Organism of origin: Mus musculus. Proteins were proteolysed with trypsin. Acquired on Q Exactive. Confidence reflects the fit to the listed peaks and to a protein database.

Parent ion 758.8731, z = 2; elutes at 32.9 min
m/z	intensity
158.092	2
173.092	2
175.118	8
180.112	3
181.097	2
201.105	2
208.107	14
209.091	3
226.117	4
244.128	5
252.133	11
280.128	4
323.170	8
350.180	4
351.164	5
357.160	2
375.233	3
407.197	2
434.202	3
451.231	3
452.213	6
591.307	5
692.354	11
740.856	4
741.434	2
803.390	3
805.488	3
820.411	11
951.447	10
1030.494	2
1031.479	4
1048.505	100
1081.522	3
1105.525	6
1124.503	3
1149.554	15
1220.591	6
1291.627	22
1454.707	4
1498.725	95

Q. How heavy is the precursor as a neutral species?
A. Taking the proton mass 1.00728 off the m/z and then multiplying by 2 gives 1515.732 Da.

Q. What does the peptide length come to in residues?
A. A total of 14 residues.

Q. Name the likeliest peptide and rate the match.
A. QPAATPMQTSELSR
ID confidence: very high, 99%

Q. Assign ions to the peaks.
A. y9 at 1048.51; y12 at 1291.63; y10 at 1149.55; b2-H2O at 208.11; y7 at 820.41; y6 at 692.35; y8 at 951.45; y1 at 175.12; b5-NH3 at 452.21; y11 at 1220.59; b4-NH3 at 351.16; y5 at 591.31; AAT internal at 244.13; b4-H2O at 350.18; b2 at 226.12; b3-NH3 at 280.13; y9-NH3 at 1031.48; b11-H2O at 1124.50; y3 at 375.23; b5-H2O at 451.23; b2-NH3 at 209.09; y7-NH3 at 803.39; AT internal at 173.09; y1-NH3 at 158.09; PMQ internal at 357.16; y9-H2O at 1030.49

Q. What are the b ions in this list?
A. b2.

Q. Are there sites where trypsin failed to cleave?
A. Zero missed sites.

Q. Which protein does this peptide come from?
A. PGC-1 and ERR-induced regulator in muscle protein 1 (Perm1, Q149B8), residues 690 to 703.